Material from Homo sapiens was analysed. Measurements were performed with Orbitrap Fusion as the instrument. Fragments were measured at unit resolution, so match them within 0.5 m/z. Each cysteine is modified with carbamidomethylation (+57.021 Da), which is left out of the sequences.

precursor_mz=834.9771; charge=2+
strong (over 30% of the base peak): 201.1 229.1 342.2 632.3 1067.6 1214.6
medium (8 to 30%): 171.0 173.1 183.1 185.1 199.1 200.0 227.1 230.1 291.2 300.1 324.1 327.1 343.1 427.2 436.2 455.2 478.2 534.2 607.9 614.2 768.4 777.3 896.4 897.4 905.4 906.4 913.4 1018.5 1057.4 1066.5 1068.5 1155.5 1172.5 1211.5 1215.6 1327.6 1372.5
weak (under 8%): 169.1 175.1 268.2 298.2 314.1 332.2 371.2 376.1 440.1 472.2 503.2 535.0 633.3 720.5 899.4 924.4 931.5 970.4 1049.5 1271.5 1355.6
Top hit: EVLLFPAMK[Label:13C(6)15N(2)]PEDK[Label:13C(6)15N(2)]K[Label:13C(6)15N(2)] - 99%
Elemental formula: C58[13C]18H125N11[15N]6O21S
Theoretical neutral mass: 1667.9383 Da
Mass error: +0.8 ppm
Intensity explained: 53%
Bond coverage: 9 of 13
Taxon: Homo sapiens
Order not shown by the fragments: E1-V2, P10-D12
What each peak is: 291.2 y2; 632.3 y5; 768.4 y6; 899.4 y7; 970.4 y8; 1067.6 y9; 534.2 y9^2+; 1214.6 y10; 607.9 y10^2+; 1327.6 y11; 229.1 b2; 342.2 b3; 455.2 b4; 1049.5 y9-H2O; 324.1 b3-H2O; 201.1 a2; 314.1 a3; 427.2 a4; 633.3 y5 iso1; 1068.5 y9 iso1; 1215.6 y10 iso1